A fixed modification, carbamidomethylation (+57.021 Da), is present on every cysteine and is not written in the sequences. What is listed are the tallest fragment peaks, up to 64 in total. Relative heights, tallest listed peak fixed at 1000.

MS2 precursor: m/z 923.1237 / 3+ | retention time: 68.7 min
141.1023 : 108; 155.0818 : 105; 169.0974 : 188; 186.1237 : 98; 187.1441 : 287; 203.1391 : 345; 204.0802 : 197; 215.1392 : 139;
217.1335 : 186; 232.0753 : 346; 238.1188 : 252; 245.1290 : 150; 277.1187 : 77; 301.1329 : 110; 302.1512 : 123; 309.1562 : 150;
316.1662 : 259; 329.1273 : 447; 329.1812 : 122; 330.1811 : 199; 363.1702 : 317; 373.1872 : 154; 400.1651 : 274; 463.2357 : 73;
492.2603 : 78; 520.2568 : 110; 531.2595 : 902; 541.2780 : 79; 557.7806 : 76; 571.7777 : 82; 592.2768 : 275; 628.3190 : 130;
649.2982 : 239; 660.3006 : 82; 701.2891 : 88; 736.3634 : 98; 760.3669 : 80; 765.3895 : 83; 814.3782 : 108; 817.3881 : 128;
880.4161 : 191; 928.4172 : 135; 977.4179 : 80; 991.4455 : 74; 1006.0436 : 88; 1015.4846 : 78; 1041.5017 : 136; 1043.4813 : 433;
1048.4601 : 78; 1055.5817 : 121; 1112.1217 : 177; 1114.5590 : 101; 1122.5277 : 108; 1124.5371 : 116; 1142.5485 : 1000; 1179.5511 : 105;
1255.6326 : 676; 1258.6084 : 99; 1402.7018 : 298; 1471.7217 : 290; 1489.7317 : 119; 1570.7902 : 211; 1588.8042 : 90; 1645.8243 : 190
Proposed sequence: TINIGEHDYVLFSVGPFAFEPACAL (0.99)
Mods: only the fixed ones
Monoisotopic mass: 2766.3363 Da
Precursor mass error: +4.7 ppm
Share of listed intensity explained: 76%
Protein: Pollen Ole e 1 allergen and extensin family protein (At2g34700, A0A178W0Z3)
Species: Arabidopsis thaliana
Stretches of unproven order: T1-I2, I4-H7, P16-F19, P21-A22, A24-L25
Ions assigned: internal-PA-CO = 141.1023; internal-GP = 155.0818; internal-PA = 169.0974; a2 = 187.1441; y2 = 203.1391; internal-AC-CO = 204.0802; b2 = 215.1392; internal-PF-CO = 217.1335; internal-AC = 232.0753; internal-PF = 245.1290; internal-FE = 277.1187; internal-GPF = 302.1512; internal-PFA = 316.1662; internal-PAC = 329.1273; b3 = 329.1812; y3 = 363.1702; internal-GPFA = 373.1872; internal-PACA = 400.1651; internal-PFAF = 463.2357; y5 = 531.2595; b10^2 = 571.7777; internal-PFAFE = 592.2768; y6 = 660.3006; b13-H2O^2 = 736.3634; b7 = 765.3895; b8 = 880.4161; a9 = 1015.4846; b9 = 1043.4813; a10 = 1114.5590; y10 = 1122.5277; b10-H2O = 1124.5371; b10 = 1142.5485; y11 = 1179.5511; b11 = 1255.6326; b12 = 1402.7018; b13-H2O = 1471.7217; b13 = 1489.7317; b14-H2O = 1570.7902; b14 = 1588.8042; b15 = 1645.8243

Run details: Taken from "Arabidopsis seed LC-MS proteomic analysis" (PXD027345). The material is from Arabidopsis thaliana. Sample details: strain: Columbia-0; material: germinating seeds; genotype: wild type; extract: total protein, chloroform/methanol precipitation, tryptic digest. The protein sample was treated with trypsin for digestion. For these measurements the instrument was Q Exactive HF and fragmentation was done by HCD.